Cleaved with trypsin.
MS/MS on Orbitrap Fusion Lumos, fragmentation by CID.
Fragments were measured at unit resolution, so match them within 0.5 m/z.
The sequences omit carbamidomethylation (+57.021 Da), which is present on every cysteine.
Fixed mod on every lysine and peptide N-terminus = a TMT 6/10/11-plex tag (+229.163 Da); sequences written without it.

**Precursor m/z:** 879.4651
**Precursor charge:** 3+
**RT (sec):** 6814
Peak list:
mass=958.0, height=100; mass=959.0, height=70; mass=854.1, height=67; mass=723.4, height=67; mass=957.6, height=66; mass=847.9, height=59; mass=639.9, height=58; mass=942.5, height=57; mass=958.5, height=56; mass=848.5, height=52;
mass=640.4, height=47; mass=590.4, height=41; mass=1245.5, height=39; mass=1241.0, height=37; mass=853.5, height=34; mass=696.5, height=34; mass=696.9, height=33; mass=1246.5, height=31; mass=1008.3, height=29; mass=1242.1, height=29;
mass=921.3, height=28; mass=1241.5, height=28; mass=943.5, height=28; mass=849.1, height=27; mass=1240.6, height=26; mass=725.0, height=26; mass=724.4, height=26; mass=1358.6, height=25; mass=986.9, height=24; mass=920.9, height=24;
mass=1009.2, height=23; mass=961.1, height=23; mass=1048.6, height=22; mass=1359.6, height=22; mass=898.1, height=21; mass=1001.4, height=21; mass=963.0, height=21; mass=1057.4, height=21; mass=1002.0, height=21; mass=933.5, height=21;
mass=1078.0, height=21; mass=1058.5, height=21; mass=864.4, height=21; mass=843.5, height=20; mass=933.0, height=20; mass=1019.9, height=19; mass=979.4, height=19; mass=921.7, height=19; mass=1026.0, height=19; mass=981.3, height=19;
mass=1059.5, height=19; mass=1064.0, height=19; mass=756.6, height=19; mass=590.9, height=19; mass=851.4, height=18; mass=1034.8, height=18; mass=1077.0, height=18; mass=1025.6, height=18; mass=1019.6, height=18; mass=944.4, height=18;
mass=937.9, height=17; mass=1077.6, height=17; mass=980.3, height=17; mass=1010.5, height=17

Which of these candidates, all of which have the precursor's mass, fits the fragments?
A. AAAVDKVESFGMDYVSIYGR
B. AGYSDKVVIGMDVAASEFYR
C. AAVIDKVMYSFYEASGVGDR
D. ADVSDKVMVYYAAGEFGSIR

Candidate B, AGYSDKVVIGMDVAASEFYR.

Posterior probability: 0.99
Fragment ions: 723.4 [b5], 957.6 [y15^2], 847.9 [b12^2], 639.9 [b8^2], 942.5 [y8], 590.4 [b7^2 or b4-H2O], 1245.5 [y11], 696.5 [b9^2], 1246.5 [y11 13C], 943.5 [y8 13C], 725.0 [b10^2], 724.4 [b5 13C], 1358.6 [y12], 1359.6 [y12 13C], 1057.4 [y9], 843.5 [y7], 933.0 [b14^2]